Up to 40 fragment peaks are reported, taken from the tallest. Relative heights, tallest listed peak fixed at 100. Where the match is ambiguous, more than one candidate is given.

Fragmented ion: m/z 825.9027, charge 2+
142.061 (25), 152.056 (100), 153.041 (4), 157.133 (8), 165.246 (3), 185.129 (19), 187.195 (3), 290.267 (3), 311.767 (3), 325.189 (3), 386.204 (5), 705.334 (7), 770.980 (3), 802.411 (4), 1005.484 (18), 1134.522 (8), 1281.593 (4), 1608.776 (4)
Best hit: LAANFENSVDSVEQK - probable, 90%
Modifications: none; Monoisotopic mass: 1649.7897 Da; Precursor mass error: +0.7 ppm; Matched intensity: 30%; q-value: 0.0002; Order not fixed by the main ion series: L1-A2, A3-N4, N7-V9, D10-K15
Ion assignments:
m/z 157.133: a2
m/z 185.129: b2
m/z 386.204: y3-H2O
m/z 705.334: y6
m/z 1005.484: y9
m/z 1134.522: y10
m/z 1281.593: y11

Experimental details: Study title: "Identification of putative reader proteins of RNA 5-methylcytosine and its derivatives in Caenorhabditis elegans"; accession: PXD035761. Taxon: Caenorhabditis elegans. Whole-worm lysate pulldown with biotinylated modified RNA baits; TCEP reduction, iodoacetamide alkylation, Lys-C/trypsin digestion, C18 desalting; nano RP-LC (50 cm EASY-Spray C18, 4 h gradient) on Q Exactive, DDA top-15 HCD; MaxQuant, iBAQ. Experimental condition: material: whole worm lysate, RNA bait pulldown; time: gravid adult; medium: NGM plates with E. coli HB101. Digest: trypsin. The peptides were measured on Q Exactive. Fragments with a clear isotope pattern were recalculated as singly charged ions.